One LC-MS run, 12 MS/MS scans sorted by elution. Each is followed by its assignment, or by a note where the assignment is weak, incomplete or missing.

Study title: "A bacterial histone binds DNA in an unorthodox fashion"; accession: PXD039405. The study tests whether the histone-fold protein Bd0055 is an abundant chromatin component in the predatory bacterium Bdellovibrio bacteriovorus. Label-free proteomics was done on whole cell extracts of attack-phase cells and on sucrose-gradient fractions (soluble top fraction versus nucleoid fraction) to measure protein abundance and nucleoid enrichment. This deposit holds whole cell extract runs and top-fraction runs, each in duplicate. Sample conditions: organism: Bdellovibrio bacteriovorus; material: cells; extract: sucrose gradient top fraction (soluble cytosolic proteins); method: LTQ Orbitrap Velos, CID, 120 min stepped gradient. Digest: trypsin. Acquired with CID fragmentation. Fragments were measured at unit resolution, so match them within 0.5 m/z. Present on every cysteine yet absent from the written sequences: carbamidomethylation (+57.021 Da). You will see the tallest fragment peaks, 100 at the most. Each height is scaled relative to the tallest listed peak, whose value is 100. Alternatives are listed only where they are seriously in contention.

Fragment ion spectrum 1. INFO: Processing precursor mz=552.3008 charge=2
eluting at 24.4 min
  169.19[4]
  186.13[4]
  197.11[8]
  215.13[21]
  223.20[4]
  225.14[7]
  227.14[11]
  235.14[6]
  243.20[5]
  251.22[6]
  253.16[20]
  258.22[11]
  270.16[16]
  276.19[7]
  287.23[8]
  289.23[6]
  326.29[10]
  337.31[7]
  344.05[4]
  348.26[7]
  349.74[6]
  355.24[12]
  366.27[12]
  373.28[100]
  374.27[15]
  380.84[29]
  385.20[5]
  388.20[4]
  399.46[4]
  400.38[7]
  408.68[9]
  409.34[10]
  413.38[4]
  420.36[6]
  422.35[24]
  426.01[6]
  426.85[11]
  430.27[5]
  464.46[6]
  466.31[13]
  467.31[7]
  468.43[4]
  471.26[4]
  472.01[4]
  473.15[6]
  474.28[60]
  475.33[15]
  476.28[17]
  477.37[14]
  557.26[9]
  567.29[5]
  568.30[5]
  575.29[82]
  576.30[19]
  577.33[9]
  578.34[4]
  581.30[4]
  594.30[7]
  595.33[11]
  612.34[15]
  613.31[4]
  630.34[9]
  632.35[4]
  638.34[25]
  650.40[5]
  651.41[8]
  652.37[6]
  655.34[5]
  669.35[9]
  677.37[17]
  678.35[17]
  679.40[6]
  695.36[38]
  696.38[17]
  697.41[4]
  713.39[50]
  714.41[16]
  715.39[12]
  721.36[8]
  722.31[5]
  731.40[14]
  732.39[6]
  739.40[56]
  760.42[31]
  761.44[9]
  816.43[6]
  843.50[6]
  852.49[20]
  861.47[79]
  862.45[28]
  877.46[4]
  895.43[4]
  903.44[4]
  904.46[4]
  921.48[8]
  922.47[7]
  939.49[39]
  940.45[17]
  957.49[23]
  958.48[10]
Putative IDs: unknown
Observed mass: 1102.587 Da

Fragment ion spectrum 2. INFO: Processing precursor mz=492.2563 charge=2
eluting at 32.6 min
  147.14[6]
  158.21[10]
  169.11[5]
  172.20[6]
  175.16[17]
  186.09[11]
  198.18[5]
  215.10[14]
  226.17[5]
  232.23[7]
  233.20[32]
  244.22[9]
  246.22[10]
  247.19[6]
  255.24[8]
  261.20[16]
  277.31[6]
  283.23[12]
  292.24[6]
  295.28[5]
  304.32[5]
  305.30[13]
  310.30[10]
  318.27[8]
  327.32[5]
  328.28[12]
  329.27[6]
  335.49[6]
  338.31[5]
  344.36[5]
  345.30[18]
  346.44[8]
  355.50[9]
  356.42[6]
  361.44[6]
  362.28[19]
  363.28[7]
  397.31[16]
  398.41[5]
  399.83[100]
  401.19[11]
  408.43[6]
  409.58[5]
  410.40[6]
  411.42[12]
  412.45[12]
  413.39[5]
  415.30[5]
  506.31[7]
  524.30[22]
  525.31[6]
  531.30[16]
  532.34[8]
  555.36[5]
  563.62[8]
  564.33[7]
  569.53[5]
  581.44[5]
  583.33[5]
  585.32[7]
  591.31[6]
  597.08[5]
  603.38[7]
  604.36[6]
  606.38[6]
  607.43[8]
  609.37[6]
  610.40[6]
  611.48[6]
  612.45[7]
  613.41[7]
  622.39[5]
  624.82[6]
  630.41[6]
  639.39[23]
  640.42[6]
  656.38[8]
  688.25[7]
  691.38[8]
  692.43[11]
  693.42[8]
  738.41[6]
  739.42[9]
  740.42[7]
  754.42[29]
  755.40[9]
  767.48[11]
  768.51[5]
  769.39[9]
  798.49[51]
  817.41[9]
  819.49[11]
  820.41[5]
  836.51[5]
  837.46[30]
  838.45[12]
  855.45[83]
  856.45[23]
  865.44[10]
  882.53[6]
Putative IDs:
1) KTDDLTYK [99%]
Molecular formula: C43H70N10O16 | Observed mass: 982.498 Da
Assignments: 147.14 y1, 292.24 y2-H2O, 310.30 y2, 328.28 b3-NH3, 345.30 b3, 411.42 y3, 506.31 y4-H2O, 524.30 y4, 525.31 y4 13C, 555.36 b5-H2O, 622.39 y5-NH3, 639.39 y5, 640.42 y5 13C, 656.38 b6-H2O, 754.42 y6, 755.40 y6 13C, 819.49 b7-H2O, 837.46 b7, 855.45 y7, 856.45 y7 13C

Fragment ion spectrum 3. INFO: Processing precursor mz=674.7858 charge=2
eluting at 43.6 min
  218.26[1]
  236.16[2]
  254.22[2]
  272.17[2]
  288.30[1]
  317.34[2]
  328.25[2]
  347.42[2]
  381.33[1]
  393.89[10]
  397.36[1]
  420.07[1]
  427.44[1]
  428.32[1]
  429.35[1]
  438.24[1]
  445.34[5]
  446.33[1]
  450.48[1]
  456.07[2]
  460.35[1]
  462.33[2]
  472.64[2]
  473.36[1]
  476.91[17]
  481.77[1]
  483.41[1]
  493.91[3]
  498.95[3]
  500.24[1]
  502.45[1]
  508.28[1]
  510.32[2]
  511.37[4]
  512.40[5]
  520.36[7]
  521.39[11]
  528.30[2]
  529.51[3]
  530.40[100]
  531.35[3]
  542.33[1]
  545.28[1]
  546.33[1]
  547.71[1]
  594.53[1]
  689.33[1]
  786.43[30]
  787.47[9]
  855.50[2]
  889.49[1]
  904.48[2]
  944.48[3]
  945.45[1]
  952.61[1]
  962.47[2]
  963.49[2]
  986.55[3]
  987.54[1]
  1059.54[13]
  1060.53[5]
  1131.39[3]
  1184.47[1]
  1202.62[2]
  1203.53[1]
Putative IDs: unidentified
Observed mass: 1347.557 Da

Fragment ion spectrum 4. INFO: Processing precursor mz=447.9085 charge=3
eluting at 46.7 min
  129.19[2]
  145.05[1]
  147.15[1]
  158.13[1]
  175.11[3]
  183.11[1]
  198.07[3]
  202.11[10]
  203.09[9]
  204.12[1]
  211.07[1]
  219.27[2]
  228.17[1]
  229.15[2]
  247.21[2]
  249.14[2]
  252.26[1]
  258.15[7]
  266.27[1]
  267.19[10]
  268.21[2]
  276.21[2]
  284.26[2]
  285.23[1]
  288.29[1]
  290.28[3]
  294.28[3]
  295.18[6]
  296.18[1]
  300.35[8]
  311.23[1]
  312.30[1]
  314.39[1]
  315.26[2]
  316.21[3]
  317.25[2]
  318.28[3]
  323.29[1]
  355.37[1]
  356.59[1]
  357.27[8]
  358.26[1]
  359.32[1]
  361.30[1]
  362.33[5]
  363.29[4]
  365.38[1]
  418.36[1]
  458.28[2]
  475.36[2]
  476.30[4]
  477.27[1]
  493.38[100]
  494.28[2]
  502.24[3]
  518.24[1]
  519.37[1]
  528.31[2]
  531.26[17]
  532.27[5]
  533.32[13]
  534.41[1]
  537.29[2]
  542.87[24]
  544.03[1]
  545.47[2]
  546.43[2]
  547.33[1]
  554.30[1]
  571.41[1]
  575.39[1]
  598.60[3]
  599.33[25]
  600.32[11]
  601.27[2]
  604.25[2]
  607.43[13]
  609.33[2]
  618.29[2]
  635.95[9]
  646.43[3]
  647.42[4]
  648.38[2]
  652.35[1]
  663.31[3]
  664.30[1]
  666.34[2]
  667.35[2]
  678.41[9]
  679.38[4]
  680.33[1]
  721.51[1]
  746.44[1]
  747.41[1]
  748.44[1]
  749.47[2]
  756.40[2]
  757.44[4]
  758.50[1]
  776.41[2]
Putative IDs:
1) VGHSLIAMEEKK [25%]
2) ADAQAATQKPAAAK [15%]
3) something else [60%]
The evidence is split between these peptides.
Observed mass: 1340.704 Da
Assignments (top candidate): 267.19 y4++, 276.21 b3-H2O, 294.28 b3, 476.30 b5-H2O, 477.27 b5-H2O 13C, 533.32 y4, 534.41 y4 13C, 598.60 b11++, 607.43 b6, 646.43 y5-H2O, 647.42 y5-NH3, 648.38 y5-NH3 13C, 678.41 b7, 679.38 b7 13C

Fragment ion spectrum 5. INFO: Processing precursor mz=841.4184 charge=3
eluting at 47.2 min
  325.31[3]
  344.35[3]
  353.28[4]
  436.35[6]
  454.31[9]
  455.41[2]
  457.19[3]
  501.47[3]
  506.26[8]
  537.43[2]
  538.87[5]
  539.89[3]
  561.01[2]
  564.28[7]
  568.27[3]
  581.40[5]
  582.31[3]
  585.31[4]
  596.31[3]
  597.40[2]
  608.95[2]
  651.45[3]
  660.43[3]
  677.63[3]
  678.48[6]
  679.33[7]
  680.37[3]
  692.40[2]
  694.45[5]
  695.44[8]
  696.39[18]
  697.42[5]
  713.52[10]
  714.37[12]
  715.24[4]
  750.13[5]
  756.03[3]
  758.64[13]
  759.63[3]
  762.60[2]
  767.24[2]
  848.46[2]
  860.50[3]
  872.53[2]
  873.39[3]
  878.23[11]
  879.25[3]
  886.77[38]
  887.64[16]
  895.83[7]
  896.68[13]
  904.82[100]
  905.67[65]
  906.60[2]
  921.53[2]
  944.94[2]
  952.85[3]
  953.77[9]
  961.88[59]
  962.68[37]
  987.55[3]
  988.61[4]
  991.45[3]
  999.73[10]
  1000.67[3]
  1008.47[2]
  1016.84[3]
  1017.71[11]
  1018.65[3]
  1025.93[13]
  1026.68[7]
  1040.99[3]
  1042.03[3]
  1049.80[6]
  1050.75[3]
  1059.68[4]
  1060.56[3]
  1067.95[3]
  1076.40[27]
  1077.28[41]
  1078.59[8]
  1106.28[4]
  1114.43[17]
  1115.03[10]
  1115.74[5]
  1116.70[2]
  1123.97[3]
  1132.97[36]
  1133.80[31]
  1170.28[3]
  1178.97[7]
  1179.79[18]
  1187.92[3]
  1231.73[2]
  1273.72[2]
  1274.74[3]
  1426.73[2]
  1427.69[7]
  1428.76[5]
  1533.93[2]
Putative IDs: unassigned
Observed mass: 2521.233 Da

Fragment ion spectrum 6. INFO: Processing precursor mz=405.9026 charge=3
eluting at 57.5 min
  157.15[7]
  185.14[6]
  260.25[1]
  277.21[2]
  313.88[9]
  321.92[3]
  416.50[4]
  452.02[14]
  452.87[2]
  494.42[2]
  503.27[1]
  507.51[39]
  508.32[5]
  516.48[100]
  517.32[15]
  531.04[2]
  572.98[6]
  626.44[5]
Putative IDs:
1) ALKAEIQSLDK [85%]
2) something else [15%]
Molecular formula: C53H94N14O18 | Observed mass: 1214.686 Da
Assignments: 185.14 b2, 313.88 b6++, 452.02 y8++, 507.51 y9-H2O++, 516.48 y9++, 572.98 y10++, 626.44 b6

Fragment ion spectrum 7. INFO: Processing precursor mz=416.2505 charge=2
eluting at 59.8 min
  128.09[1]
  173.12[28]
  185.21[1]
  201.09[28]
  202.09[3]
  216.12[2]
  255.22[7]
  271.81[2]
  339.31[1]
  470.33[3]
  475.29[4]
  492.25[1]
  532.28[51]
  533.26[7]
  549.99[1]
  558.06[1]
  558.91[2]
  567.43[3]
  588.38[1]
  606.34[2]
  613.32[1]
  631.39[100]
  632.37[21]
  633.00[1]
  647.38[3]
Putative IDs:
1) SLVGLGGTK [85%]
2) something else [15%]
Molecular formula: C36H66N10O12 | Observed mass: 830.486 Da
Assignments: 173.12 a2, 201.09 b2, 470.33 b5, 475.29 y5, 532.28 y6, 533.26 y6 13C, 631.39 y7, 632.37 y7 13C

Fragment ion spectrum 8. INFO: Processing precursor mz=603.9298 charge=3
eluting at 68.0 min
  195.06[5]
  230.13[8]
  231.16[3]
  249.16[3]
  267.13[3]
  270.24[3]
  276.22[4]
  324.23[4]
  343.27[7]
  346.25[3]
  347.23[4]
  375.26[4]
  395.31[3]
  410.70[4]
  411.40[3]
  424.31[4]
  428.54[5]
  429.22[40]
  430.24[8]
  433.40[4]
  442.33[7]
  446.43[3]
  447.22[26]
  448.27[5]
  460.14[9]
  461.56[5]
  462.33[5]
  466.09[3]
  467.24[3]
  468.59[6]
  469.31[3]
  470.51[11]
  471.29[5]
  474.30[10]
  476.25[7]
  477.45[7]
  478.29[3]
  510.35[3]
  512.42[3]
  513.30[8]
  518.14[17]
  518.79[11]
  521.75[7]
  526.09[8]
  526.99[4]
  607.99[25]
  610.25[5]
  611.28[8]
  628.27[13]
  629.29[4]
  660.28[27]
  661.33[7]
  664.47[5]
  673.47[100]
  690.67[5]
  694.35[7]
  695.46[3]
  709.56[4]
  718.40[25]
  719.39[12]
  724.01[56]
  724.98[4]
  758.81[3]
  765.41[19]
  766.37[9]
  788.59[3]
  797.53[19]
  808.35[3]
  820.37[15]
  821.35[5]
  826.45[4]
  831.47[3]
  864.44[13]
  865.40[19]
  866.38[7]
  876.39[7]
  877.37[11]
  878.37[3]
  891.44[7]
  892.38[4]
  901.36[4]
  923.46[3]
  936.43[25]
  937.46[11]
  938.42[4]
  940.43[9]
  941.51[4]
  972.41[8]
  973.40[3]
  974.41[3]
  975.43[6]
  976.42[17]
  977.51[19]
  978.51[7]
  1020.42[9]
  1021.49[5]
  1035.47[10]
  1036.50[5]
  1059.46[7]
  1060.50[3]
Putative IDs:
1) ESFTMGHEACGEVVEK [99%]
Molecular formula: C75H116N20O28S2 | Observed mass: 1808.768 Da
Assignments: 276.22 y2, 375.26 y3, 447.22 b4-H2O, 448.27 b4-H2O 13C, 460.14 b8++, 474.30 y4, 607.99 y11++, 660.28 y6, 661.33 y6 13C, 673.47 y12++, 718.40 b13++, 724.01 y13++, 797.53 y14++, 820.37 y7, 821.35 y7 13C, 891.44 y8, 892.38 y8 13C, 1020.42 y9, 1021.49 y9 13C

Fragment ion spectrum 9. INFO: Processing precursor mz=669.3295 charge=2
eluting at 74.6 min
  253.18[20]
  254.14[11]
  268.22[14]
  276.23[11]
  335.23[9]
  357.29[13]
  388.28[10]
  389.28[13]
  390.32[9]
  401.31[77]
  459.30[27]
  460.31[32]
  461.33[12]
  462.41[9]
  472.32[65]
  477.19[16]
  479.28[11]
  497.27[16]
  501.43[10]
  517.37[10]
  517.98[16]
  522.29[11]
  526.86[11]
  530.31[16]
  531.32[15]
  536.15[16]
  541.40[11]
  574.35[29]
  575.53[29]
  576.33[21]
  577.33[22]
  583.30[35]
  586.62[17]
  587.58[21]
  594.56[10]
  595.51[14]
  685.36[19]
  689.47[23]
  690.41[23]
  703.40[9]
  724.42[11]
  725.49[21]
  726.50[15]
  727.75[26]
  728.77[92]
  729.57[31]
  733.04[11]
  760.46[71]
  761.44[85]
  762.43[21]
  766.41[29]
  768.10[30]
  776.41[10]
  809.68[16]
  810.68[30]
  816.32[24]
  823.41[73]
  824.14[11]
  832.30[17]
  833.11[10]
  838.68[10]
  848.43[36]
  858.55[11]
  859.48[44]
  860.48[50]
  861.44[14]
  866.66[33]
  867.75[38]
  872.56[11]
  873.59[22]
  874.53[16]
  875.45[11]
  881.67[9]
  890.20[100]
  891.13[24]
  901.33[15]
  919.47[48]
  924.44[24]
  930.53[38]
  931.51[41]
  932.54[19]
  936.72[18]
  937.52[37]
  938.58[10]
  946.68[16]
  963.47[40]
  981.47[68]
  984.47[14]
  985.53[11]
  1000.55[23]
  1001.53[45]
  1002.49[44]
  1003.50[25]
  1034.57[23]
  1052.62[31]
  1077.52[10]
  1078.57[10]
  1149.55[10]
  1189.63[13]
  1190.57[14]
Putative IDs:
1) ATIAGTGMYAPER [99%]
Molecular formula: C57H92N16O19S | Observed mass: 1336.644 Da
Assignments: 268.22 b3-H2O, 357.29 b4, 401.31 y3, 472.32 y4, 526.86 y10++, 583.30 y11++, 685.36 b8-H2O, 703.40 b8, 766.41 y6, 823.41 y7, 848.43 b9-H2O, 919.47 b10-H2O, 924.44 y8, 937.52 b10, 938.58 b10 13C, 981.47 y9, 1034.57 b11, 1052.62 y10

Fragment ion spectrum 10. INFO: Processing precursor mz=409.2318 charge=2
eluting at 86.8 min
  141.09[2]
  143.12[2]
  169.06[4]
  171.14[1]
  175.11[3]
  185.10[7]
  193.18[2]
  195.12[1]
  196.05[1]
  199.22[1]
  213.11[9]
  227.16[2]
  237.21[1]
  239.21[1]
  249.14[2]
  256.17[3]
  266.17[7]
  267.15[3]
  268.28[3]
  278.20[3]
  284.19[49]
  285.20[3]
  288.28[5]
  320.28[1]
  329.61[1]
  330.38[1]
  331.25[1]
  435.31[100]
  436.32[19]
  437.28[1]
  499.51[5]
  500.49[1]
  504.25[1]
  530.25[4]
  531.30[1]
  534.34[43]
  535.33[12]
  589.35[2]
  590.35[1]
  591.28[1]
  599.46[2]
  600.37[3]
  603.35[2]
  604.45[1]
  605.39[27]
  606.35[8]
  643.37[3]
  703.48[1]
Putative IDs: unknown
Observed mass: 816.449 Da

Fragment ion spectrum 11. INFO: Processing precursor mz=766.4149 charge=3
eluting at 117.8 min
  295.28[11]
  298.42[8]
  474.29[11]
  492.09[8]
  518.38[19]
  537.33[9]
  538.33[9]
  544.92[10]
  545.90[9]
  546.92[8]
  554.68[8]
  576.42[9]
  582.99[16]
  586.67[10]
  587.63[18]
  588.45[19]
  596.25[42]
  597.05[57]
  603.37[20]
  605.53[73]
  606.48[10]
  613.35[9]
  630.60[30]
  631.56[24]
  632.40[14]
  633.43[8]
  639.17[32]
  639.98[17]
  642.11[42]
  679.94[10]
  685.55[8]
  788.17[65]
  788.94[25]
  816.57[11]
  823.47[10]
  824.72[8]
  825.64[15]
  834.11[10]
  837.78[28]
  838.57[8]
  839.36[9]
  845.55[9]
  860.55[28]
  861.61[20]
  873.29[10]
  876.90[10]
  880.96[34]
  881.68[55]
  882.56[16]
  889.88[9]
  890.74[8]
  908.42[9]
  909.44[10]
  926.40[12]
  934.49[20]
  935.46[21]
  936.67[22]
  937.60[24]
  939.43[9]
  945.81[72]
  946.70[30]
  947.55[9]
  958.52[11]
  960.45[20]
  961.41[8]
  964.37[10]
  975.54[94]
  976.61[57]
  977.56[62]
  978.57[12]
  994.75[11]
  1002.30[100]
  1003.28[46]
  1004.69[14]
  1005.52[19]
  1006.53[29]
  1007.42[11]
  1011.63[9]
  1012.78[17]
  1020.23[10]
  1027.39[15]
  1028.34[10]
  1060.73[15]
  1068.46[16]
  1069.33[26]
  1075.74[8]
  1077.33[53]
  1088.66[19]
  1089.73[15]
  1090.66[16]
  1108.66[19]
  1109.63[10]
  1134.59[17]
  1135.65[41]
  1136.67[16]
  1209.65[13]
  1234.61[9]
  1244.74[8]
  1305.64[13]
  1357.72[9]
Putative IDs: not identified
Observed mass: 2296.223 Da

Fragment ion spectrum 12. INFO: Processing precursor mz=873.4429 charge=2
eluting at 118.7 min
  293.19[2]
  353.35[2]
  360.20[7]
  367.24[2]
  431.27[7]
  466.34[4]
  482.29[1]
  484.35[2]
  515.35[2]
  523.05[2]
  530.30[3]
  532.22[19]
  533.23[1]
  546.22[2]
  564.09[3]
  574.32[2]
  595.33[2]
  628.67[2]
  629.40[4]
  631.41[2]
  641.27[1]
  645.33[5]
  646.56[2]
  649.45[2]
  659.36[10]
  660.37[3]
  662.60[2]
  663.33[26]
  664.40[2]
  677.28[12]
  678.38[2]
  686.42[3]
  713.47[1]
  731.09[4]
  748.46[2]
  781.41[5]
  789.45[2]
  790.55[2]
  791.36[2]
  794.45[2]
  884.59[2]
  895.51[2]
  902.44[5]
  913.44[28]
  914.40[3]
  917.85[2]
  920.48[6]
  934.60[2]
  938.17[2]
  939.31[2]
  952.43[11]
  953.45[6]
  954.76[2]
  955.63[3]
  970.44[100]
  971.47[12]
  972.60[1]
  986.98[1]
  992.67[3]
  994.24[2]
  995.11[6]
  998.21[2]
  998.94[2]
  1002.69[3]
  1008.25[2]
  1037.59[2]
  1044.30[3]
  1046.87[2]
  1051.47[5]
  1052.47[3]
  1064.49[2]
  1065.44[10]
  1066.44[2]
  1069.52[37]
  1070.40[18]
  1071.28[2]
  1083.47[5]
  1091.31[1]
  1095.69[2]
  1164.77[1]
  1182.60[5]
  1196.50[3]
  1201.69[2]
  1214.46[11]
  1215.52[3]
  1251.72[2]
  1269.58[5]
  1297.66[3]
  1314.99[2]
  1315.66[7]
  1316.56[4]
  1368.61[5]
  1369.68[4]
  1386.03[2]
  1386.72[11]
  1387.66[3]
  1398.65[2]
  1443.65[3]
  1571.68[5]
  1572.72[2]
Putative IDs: unidentified
Observed mass: 1744.871 Da